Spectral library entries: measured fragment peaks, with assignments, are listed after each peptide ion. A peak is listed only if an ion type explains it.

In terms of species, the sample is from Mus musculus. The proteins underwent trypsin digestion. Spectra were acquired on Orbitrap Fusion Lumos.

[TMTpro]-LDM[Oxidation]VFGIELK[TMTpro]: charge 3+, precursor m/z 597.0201
102.055	43	immonium E
120.082	10	immonium F
305.215	30	cleaved tag
418.302	20	b1
451.323	100	y1
533.329	43	b2
616.366	26	b3-CH4SO
779.435	10	b4
Conf.: secure

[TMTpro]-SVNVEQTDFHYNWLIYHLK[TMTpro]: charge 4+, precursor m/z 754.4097
101.071	12	immonium Q
102.055	10	immonium E
110.072	100	immonium H
120.081	26	immonium F
136.076	24	immonium Y
159.092	19	immonium W
305.216	11	cleaved tag
351.238	11	y3^2
392.250	16	b1
414.215	8	internal NWL
451.323	55	y1
491.320	16	b2
564.405	46	y2
605.359	58	b3
676.438	7	a4
701.467	29	y3
704.431	32	b4
731.374	12	b10^2
731.872	17	b10^2 13C
812.906	10	b11^2
833.471	19	b5
864.525	18	y4
869.931	23	b12^2
962.974	8	b13^2
1177.608	12	b8
1324.676	8	b9
Conf.: secure

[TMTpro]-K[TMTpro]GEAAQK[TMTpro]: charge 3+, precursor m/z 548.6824
305.216	58	cleaved tag
451.323	100	y1
462.297	22	b3^2
579.383	23	y2
597.366	19	b6^2
650.422	28	y3
721.453	31	y4
907.520	36	y6
Conf.: secure

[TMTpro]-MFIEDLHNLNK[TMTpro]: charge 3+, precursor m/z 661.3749
102.055	10	immonium E
110.072	100	immonium H
120.082	5	immonium F
223.156	4	internal LH-CO
251.150	7	internal LH
252.110	10	internal HN
305.215	15	cleaved tag
365.195	5	internal LHN
408.262	4	a1
436.257	17	b1
451.324	23	y1
465.281	5	y5^2
548.339	5	y2-NH3
565.366	24	y2
583.326	28	b2
678.447	15	y3
696.410	18	b3
775.461	6	y4-NH3
792.490	23	y4
825.454	7	b4
940.481	70	b5
1053.565	26	b6
Conf.: secure